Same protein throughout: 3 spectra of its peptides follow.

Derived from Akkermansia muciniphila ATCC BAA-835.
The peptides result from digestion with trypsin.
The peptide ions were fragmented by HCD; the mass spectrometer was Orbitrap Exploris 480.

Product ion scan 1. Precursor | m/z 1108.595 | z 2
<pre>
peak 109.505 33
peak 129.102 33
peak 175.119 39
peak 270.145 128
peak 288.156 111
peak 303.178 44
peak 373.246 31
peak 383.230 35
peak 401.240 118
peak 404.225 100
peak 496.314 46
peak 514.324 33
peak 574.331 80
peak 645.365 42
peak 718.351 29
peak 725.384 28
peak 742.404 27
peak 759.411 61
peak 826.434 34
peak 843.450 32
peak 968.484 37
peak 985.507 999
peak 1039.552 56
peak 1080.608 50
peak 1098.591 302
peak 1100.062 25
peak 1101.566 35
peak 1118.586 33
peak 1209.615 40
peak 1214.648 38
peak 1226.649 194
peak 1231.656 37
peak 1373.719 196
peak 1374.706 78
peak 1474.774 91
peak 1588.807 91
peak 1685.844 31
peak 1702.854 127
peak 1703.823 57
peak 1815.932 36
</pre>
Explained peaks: 175.119 is y1 | 270.145 is b3-H2O | 288.156 is b3 | 303.178 is y3 | 373.246 is a4 | 383.230 is b4-H2O | 401.240 is b4 | 404.225 is y4 | 496.314 is b5-H2O | 514.324 is b5 | 574.331 is y6 | 645.365 is y7 | 725.384 is b7-NH3 | 742.404 is b7 | 759.411 is y8 | 826.434 is b8-NH3 | 843.450 is b8 | 968.484 is y10-NH3 | 985.507 is y10 | 1098.591 is y11 | 1101.566 is b10-NH3 | 1118.586 is b10 | 1209.615 is y12-NH3 | 1214.648 is b11-NH3 | 1226.649 is y12 | 1373.719 is y13 | 1474.774 is y14 | 1588.807 is y15 | 1702.854 is y16 | 1815.932 is y17
Possible peptides:
#1 TSVLLNNTFQLPENAGITGAR: firm

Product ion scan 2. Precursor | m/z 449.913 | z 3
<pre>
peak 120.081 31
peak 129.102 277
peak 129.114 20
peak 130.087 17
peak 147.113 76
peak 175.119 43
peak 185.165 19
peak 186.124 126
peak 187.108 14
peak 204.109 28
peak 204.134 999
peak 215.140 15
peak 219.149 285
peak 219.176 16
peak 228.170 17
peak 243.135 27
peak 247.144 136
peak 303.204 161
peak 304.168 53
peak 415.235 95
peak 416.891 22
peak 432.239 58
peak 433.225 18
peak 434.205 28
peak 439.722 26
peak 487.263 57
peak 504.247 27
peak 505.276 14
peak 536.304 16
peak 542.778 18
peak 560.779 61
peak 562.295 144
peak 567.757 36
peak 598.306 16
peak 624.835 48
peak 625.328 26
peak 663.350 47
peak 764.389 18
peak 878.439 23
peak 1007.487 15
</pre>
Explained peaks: 129.102 is y1-H2O | 129.114 is imm R | 130.087 is y1-NH3 | 147.113 is y1 | 228.170 is b2 | 416.891 is y11^3 | 439.722 is y8^2 | 487.263 is y4-H2O | 504.247 is y9^2 | 505.276 is y4 | 560.779 is y10^2 | 562.295 is y5 | 624.835 is y11^2 | 663.350 is y6 | 764.389 is y7 | 878.439 is y8 | 1007.487 is y9
Possible peptides:
#1 VKLENTTGSDRK: firm

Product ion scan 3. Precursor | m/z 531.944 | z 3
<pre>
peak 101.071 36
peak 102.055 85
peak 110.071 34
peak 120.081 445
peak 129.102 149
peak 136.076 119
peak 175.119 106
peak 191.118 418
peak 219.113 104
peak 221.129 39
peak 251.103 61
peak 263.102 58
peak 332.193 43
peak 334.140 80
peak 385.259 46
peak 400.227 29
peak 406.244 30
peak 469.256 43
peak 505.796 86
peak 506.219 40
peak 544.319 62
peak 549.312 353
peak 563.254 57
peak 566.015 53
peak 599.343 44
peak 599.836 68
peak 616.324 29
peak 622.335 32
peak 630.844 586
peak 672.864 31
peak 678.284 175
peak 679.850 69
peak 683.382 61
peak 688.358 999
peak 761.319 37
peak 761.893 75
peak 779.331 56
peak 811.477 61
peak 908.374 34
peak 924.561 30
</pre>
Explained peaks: 120.081 is imm F | 136.076 is imm Y | 175.119 is y1 | 191.118 is a2 | 219.113 is b2 | 251.103 is internal YS | 263.102 is internal FD | 334.140 is b3 | 385.259 is y3 | 505.796 is y9^2 | 549.312 is y10^2 | 622.335 is y11-NH3^2 | 630.844 is y11^2 | 679.850 is y12-NH3^2 | 688.358 is y12^2 | 761.893 is y13^2
Possible peptides:
#1 AFDYSANNARVPLR: firm

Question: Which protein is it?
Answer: Uncharacterized protein (Amuc_1169, B2URA9).

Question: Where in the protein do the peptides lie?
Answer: AFDYSANNARVPLR (42-55), VKLENTTGSDRK (56-67), TSVLLNNTFQLPENAGITGAR (356-376).

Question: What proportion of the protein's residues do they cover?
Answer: 9% of the protein: 47 of 527 residues.